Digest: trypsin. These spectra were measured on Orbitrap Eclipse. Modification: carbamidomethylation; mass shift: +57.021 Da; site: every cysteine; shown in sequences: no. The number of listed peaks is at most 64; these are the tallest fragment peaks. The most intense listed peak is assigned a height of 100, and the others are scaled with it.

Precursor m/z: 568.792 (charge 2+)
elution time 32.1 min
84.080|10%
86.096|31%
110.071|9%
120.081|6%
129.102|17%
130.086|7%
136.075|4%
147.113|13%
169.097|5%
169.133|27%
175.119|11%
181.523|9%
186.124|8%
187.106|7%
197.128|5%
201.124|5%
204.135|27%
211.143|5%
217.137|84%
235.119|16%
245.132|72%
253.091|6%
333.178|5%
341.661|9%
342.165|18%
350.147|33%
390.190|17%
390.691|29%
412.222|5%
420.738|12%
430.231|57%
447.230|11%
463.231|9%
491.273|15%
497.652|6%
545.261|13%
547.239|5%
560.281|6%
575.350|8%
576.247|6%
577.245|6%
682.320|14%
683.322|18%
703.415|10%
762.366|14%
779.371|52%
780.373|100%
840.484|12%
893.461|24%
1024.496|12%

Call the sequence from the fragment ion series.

The precursor has m/z 568.792 and charge 2+, which gives a neutral mass of 1135.569 Da.

For the y series, read from the C-terminus and start from water plus a proton (19.018):
y1 147.113: +128.095 = K
y2 204.135: +57.022 = G
y3 333.178: +129.043 = E
y4 430.231: +97.053 = P
y5 545.261: +115.030 = D
y6 682.320: +137.059 = H
y7 779.371: +97.051 = P
The last y ion falls 357.21 short of MH+, which corresponds to residues left unassigned

Sequence with mass gaps: (357.21 Da)PHDPEGK.

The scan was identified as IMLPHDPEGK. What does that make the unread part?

IML accounts for the 357.21 gap (calc. 357.209).
Whole peptide: calculated 1135.570 Da, measured 1135.569.

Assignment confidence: 99%
Matched peaks: 217.137 (a2), 245.132 (b2), 430.231 (y4), 779.371 (y7), 350.147 (int PHD), 86.096 (imm. L/I), 204.135 (y2), 129.102 (y1-H2O), 390.190 (y7++), 235.119 (int PH), 682.320 (y6), 147.113 (y1), 545.261 (y5), 84.080 (imm. K-NH3), 110.071 (imm. H), 341.661 (y6++), 463.231 (int LPHD), 186.124 (y2-H2O), 187.106 (y2-NH3), 130.086 (y1-NH3), 253.091 (int HD), 560.281 (p-NH3++), 576.247 (int PHDPE), 412.222 (y4-H2O), 333.178 (y3), 211.143 (int LP)